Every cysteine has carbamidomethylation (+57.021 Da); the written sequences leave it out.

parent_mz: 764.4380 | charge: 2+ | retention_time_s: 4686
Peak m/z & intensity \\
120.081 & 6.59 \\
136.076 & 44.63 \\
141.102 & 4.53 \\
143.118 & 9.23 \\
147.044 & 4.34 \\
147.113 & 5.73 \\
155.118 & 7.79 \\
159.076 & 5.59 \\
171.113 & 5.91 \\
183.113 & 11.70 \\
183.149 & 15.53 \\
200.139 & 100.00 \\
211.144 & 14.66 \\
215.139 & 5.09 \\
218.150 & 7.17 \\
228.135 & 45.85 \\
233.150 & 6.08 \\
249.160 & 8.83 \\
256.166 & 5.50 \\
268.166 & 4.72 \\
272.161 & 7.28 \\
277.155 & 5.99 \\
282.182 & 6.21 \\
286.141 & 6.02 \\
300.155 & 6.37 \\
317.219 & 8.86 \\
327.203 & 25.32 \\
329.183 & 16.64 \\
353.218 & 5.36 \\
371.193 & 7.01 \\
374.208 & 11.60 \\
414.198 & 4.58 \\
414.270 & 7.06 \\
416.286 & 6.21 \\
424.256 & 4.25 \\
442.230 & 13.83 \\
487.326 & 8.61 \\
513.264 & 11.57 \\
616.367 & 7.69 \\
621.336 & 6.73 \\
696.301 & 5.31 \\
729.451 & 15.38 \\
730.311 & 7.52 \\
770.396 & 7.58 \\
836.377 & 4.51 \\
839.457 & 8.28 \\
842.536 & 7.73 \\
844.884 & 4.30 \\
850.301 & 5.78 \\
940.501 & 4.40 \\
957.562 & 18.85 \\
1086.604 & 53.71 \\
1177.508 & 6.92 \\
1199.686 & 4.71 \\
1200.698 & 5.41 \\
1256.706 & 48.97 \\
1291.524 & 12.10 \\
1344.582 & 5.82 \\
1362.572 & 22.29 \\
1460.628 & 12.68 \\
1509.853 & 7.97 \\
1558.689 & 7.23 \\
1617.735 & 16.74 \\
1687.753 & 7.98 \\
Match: TGIGIEDILEAVVAK, probability 0.99
Modifications: none
Mass error: +3.8 ppm
Intensity explained: 48%
Cleavages seen: 13 of 14
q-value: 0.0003
Order not shown by the fragments: T1-G2
Ions assigned:
| m/z | ion |
|---|---|
| 200.139 | y2-H2O |
| 1086.604 | y10 |
| 1256.706 | y12 |
| 228.135 | internal-GIG |
| 957.562 | y9 |
| 329.183 | b4 |
| 729.451 | y7 |
| 317.219 | y3 |
| 487.326 | y5 |
| 842.536 | y8 |
| 616.367 | y6 |
| 272.161 | b3 |
| 218.150 | y2 |
| 300.155 | internal-GIE |
| 416.286 | y4 |
| 147.113 | y1 |
| 159.076 | b2 |
| 1200.698 | y11 iso1 |
| 1199.686 | y11 |
| 424.256 | b5-H2O |

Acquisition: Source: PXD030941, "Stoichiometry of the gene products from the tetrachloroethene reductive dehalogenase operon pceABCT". The peptides come from proteins digested with trypsin. The instrument was Orbitrap Exploris 480.